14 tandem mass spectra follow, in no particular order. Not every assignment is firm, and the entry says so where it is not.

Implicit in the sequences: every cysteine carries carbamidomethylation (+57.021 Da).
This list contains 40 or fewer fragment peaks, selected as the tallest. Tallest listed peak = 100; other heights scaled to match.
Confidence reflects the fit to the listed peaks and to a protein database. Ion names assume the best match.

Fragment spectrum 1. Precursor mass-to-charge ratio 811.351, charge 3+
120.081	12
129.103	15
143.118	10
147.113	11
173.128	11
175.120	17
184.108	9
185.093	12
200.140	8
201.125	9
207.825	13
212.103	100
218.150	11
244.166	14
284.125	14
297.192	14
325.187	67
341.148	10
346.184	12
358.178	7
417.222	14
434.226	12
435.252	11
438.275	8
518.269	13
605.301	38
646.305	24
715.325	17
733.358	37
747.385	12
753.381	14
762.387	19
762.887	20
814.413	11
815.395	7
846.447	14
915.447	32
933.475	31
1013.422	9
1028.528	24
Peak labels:
175.120	y1 +R
346.184	y3 +GN
417.222	y4 +A
518.269	y5 +T
605.301	y6 +S
733.358	y7 +Q
846.447	y8 +L
933.475	y9 +S
358.178	y7-H2O++
284.125	internal PAD
341.148	internal PADG
120.081	immonium F
Proposed peptides: {"FSGGSGPSSDS[Phospho]PADGLSLQSTAGNR": 0.45, "FS[Phospho]GGSGPSSDSPADGLSLQSTAGNR": 0.15, "FSGGS[Phospho]GPSSDSPADGLSLQSTAGNR": 0.10, "FSGGSGPS[Phospho]SDSPADGLSLQSTAGNR": 0.10}
The fragments leave the site open.
Observed mass: 2431.031 Da

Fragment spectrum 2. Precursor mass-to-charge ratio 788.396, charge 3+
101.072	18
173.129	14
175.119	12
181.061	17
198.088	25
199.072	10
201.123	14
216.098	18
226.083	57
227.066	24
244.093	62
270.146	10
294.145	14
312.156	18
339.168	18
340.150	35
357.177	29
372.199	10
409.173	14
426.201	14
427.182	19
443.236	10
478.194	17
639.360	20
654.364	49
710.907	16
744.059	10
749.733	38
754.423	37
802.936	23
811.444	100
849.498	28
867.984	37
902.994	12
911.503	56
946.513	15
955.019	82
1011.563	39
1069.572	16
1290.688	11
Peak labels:
175.119	y1 +R
244.093	b2 +QD
357.177	b3 +L
372.199	y4-H3PO4
443.236	y5-H3PO4
639.360	y7-H3PO4
849.498	y9-H3PO4
654.364	y13-H3PO4++
710.907	y14-H3PO4++
754.423	y15-H3PO4++
811.444	y16-H3PO4++
867.984	y17-H3PO4++
911.503	y18-H3PO4++
955.019	y19-H3PO4++
1011.563	y20-H3PO4++
226.083	b2-H2O
227.066	b2-NH3
339.168	b3-H2O
340.150	b3-NH3
426.201	b4-H2O
427.182	b4-NH3
902.994	b17-H2O++
101.072	a1
216.098	a2
173.129	internal LS-CO
201.123	internal LS
Proposed peptides: {"QDLSSINSISSQRPLPVAGAS[Phospho]R": 0.99}
Modifications: phosphorylation on S21
Theoretical neutral mass: 2362.1642 Da
Observed mass: 2362.166 Da

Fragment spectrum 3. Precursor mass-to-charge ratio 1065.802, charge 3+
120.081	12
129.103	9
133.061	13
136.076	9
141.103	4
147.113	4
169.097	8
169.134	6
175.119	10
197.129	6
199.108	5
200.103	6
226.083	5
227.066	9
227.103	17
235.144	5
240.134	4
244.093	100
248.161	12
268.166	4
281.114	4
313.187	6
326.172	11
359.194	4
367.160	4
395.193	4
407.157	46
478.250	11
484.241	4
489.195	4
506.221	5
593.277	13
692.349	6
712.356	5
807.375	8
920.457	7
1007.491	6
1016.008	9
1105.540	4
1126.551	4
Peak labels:
147.113	y1 +K
248.161	y2 +T
478.250	y4 +TE
593.277	y5 +D
692.349	y6 +V
807.375	y7 +D
920.457	y8 +L
1105.540	y10 +GQ
244.093	b2 +DQ
407.157	b3 +Y
506.221	b4 +V
129.103	y1-H2O
359.194	y3-H2O
226.083	b2-H2O
227.066	b2-NH3
489.195	b4-NH3
169.134	internal VP-CO
197.129	internal VP
199.108	internal PE-CO
227.103	internal PE
326.172	internal VPE
484.241	internal PEVSA
120.081	immonium F
136.076	immonium Y
Proposed peptides: {"DQYVPEVSALDFTQNSES[Phospho]GQLDVDTETK": 0.35, "DQYVPEVSALDFTQNS[Phospho]ESGQLDVDTETK": 0.25, "DQYVPEVS[Phospho]ALDFTQNSESGQLDVDTETK": 0.20, "DQYVPEVSALDFT[Phospho]QNSESGQLDVDTETK": 0.05}
The fragments leave the site open.
Observed mass: 3194.384 Da

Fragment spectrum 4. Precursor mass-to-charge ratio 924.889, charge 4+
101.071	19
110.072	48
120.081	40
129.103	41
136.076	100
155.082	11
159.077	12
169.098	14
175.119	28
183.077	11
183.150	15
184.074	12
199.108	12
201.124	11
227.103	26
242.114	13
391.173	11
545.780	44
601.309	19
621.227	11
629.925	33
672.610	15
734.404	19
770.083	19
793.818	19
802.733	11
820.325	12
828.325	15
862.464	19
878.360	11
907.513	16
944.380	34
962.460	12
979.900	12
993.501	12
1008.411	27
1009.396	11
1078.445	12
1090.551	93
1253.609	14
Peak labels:
734.404	y6
862.464	y7 +Q
993.501	y8 +M
1090.551	y9 +P
545.780	y9++
1253.609	y10 +Y
129.103	y1-H2O
183.077	b2-H3PO4
391.173	b4-H3PO4
621.227	b6-H3PO4
820.325	b8-H3PO4
793.818	b14-H3PO4++
944.380	b17-H3PO4++
979.900	b18-H3PO4++
1008.411	b19-H3PO4++
159.077	internal AS
101.071	immonium Q
110.072	immonium H
120.081	immonium F
136.076	immonium Y
Proposed peptides: {"[Acetyl]-S[Phospho]AAHDDAQHEHTFDSVDAGASATYPMQCSALRK": 0.90}
Modifications: acetylation on the N-terminus and phosphorylation on S1
Theoretical neutral mass: 3695.5406 Da
Observed mass: 3695.527 Da

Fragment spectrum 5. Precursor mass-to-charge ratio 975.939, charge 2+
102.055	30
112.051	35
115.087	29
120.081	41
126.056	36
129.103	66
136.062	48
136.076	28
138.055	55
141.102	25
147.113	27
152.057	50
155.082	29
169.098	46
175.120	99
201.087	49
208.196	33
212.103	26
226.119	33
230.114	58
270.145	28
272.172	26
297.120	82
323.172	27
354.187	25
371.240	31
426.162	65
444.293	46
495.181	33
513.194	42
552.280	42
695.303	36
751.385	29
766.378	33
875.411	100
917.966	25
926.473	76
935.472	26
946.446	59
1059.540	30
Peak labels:
147.113	y1 +K
875.411	y8
946.446	y9 +A
1059.540	y10 +I
297.120	b3 +[Gln->pyro-Glu]-QNA
426.162	b4 +E
513.194	b5 +S
129.103	y1-H2O
495.181	b5-H2O
695.303	b7-H3PO4
270.145	internal PAT
102.055	immonium E
Proposed peptides: {"[Gln->pyro-Glu]-QNAESLS[Phospho]VIAPATEESNK": 0.85}
Modifications: cyclisation to pyroglutamate on the N-terminus and phosphorylation on S7
Theoretical neutral mass: 1949.8619 Da
Observed mass: 1949.863 Da

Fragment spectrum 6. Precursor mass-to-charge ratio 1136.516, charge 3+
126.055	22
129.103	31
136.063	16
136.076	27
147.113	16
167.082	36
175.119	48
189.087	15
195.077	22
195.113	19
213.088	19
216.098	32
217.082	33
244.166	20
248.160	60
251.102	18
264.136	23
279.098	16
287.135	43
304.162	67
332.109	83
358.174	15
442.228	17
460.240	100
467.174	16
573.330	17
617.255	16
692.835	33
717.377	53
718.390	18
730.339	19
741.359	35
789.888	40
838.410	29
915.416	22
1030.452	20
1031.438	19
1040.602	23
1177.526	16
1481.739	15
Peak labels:
175.119	y1 +R
304.162	y2 +E
692.835	y12++
741.359	y13++ +P
789.888	y14++ +P
838.410	y15++ +P
1177.526	b11
287.135	y2-NH3
332.109	internal EDS
Proposed peptides: {"AKEDSTTEDSIPS[Phospho]PPPPPPPPTDTPLTEEER": 0.55}
Observed mass: 3406.526 Da

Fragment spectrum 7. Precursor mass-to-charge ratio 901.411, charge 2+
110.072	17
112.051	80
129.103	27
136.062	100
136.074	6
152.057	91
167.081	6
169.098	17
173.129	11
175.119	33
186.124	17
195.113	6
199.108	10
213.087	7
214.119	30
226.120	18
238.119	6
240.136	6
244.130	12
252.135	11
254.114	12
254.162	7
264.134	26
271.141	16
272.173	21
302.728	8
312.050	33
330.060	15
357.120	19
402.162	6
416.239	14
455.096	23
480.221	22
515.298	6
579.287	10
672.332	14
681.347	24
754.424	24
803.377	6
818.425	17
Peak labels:
175.119	y1 +R
480.221	y4 +SAM[Oxidation]
579.287	y5 +V
818.425	y8 +PAA
244.130	b3 +VGS
754.424	y8-CH4SO
226.120	b3-H2O
129.103	a2
Proposed peptides: {"VGSIGNSTTS[Phospho]PAAVSAM[Oxidation]R": 0.55, "VGSIGNSTT[Phospho]SPAAVSAM[Oxidation]R": 0.10, "VGSIGNS[Phospho]TTSPAAVSAM[Oxidation]R": 0.10, "VGSIGNST[Phospho]TSPAAVSAM[Oxidation]R": 0.10}
The fragments leave the site open.
Observed mass: 1800.807 Da

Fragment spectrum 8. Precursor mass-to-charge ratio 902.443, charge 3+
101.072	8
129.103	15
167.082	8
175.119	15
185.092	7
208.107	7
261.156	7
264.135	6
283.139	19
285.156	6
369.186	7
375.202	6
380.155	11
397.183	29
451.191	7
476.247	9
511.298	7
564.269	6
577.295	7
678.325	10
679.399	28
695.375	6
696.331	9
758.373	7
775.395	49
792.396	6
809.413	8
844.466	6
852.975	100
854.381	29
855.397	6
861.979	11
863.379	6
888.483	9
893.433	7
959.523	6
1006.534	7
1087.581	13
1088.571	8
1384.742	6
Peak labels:
261.156	y2 +NK
375.202	y3 +N
476.247	y4 +T
577.295	y5 +T
775.395	y7 +PT
888.483	y8 +L
959.523	y9 +A
1087.581	y11 +GA
1384.742	y14 +PSL
129.103	y1-H2O
758.373	y7-NH3
283.139	internal PGQ
397.183	internal PGQN
101.072	immonium Q
Proposed peptides: {"NS[Phospho]SQTTLIPGQNPSLGAALPTTTNNK": 0.25, "NSSQTT[Phospho]LIPGQNPSLGAALPTTTNNK": 0.20, "NSS[Phospho]QTTLIPGQNPSLGAALPTTTNNK": 0.20, "NSSQT[Phospho]TLIPGQNPSLGAALPTTTNNK": 0.15}
The fragments leave the site open.
Observed mass: 2704.307 Da

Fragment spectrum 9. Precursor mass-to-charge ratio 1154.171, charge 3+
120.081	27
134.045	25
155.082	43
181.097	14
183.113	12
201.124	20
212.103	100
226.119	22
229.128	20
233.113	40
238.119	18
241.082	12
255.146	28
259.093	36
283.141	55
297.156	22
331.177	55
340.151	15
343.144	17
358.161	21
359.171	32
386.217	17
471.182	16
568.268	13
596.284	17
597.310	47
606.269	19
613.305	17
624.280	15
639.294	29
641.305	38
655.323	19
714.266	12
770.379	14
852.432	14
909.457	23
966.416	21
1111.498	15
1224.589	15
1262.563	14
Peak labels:
134.045	y1 +D
233.113	y2 +V
624.280	b7
966.416	b11
1262.563	b15
606.269	b7-H2O
283.141	a2
596.284	a7
212.103	internal PGG
226.119	internal GAP
297.156	internal PGAA
340.151	internal VEE-H2O
343.144	internal PGGM
358.161	internal VEE
359.171	internal PGGF
471.182	internal PGSND
120.081	immonium F
Proposed peptides: {"FYGAGGAPGGMPGAAPGGFPGGAPGSNDNEGPTVEEVD": 0.60}
Observed mass: 3459.491 Da

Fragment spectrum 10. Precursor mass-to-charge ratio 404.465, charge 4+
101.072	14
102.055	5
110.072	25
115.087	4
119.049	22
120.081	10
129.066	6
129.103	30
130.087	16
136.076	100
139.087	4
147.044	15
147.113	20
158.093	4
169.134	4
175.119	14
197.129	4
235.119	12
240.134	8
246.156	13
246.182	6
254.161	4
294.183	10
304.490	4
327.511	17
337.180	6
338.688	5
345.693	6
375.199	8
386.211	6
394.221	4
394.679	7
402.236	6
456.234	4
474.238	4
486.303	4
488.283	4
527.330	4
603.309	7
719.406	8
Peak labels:
147.113	y1 +K
246.182	y2 +V
719.406	y7
488.283	y9++ +QK
129.103	y1-H2O
130.087	y1-NH3
240.134	internal PAA
394.221	internal HQK
474.238	internal PAAAY
101.072	immonium Q
110.072	immonium H
136.076	immonium Y
Proposed peptides: {"YGANPHQKPAAAYVK": 0.90}
Modifications: none
Theoretical neutral mass: 1613.8314 Da
Observed mass: 1613.831 Da

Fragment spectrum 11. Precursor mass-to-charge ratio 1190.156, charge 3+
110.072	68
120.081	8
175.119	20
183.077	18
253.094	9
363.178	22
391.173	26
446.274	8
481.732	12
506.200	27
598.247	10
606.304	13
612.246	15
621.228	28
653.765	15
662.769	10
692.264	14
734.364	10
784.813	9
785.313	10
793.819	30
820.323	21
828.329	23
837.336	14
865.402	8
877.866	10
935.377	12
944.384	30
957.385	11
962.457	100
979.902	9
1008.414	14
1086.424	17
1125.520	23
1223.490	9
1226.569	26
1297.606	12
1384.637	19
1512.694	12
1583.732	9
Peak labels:
175.119	y1 +R
446.274	y4 +SAL
606.304	y5 +C
734.364	y6 +Q
865.402	y7 +M
962.457	y8 +P
481.732	y8++
1125.520	y9 +Y
1226.569	y10 +T
1297.606	y11 +A
1384.637	y12 +S
1512.694	y14 +GA
1583.732	y15 +A
183.077	b2-H3PO4
391.173	b4-H3PO4
506.200	b5-H3PO4
621.228	b6-H3PO4
692.264	b7-H3PO4
820.323	b8-H3PO4
957.385	b9-H3PO4
1086.424	b10-H3PO4
1223.490	b11-H3PO4
612.246	b11-H3PO4++
662.769	b12-H3PO4++
793.819	b14-H3PO4++
837.336	b15-H3PO4++
944.384	b17-H3PO4++
979.902	b18-H3PO4++
1008.414	b19-H3PO4++
253.094	internal HD
110.072	immonium H
120.081	immonium F
Proposed peptides: {"[Acetyl]-S[Phospho]AAHDDAQHEHTFDSVDAGASATYPMQCSALR": 0.99}
Modifications: acetylation on the N-terminus and phosphorylation on S1
Theoretical neutral mass: 3567.4457 Da
Observed mass: 3567.446 Da

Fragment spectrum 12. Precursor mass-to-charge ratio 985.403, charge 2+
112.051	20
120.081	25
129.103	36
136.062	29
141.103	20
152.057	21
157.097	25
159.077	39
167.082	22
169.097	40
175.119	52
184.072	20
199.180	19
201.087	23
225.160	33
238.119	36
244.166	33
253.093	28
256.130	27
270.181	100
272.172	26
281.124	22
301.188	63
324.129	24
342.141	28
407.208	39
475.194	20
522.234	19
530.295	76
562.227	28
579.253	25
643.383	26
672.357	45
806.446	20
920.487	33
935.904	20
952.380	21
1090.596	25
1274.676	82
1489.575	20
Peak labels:
175.119	y1 +R
407.208	y3 +MT
522.234	y4 +D
157.097	b2 +VG
270.181	b3 +L
1489.575	y13-H3PO4
129.103	a2
Proposed peptides: {"VGLIGSCTNSS[Phospho]YEDMTR": 0.40, "VGLIGSCTNS[Phospho]SYEDMTR": 0.30, "VGLIGSCT[Phospho]NSSYEDMTR": 0.15}
The fragments leave the site open.
Observed mass: 1968.791 Da

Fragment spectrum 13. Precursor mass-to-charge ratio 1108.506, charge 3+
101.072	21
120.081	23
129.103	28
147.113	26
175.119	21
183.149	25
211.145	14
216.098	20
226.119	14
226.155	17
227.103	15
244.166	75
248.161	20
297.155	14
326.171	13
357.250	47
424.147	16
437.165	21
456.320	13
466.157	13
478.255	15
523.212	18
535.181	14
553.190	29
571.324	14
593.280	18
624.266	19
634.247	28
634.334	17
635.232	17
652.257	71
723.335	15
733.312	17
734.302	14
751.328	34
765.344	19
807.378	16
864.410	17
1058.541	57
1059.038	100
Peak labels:
147.113	y1 +K
248.161	y2 +T
478.255	y4 +TE
593.280	y5 +D
807.378	y7 +DV
129.103	y1-H2O
226.119	b2-H2O
227.103	b2-NH3
101.072	immonium Q
120.081	immonium F
Proposed peptides: {"KDQYVPEVSALDFTQNSES[Phospho]GQLDVDTETK": 0.25, "KDQYVPEVS[Phospho]ALDFTQNSESGQLDVDTETK": 0.20, "KDQYVPEVSALDFTQNS[Phospho]ESGQLDVDTETK": 0.10}
The fragments leave the site open.
Observed mass: 3322.496 Da

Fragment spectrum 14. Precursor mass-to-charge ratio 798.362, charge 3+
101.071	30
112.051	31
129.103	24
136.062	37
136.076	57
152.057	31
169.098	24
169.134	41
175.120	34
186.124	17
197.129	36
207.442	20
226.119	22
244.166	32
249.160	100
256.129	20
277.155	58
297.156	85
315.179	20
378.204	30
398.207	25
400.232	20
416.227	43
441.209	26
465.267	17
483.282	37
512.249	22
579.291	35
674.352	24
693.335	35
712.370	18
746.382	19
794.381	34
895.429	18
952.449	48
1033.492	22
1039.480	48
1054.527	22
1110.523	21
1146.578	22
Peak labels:
175.120	y1 +R
277.155	b2 +YI
378.204	b3 +T
674.352	b6 +PAQ
315.179	y3-H3PO4
416.227	y4-H3PO4
579.291	y5-H3PO4
693.335	y6-H3PO4
794.381	y7-H3PO4
895.429	y8-H3PO4
952.449	y9-H3PO4
1039.480	y10-H3PO4
1110.523	y11-H3PO4
249.160	a2
169.098	internal PA
226.119	internal QP
256.129	internal PSA
297.156	internal PAQ
441.209	internal PSAGAG
101.071	immonium Q
136.076	immonium Y
Proposed peptides: {"YITPAQPSAGAGAASGTTNYTAS[Phospho]R": 0.90, "YITPAQPSAGAGAASGTTNYT[Phospho]ASR": 0.10}
The fragments leave the site open.
Modifications: phosphorylation on S23
Theoretical neutral mass: 2392.0696 Da
Observed mass: 2392.064 Da

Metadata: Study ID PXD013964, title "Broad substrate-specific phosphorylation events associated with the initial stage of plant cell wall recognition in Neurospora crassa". The sample comes from Neurospora crassa. Proteins were digested with trypsin. Mass spectrometer: Q Exactive.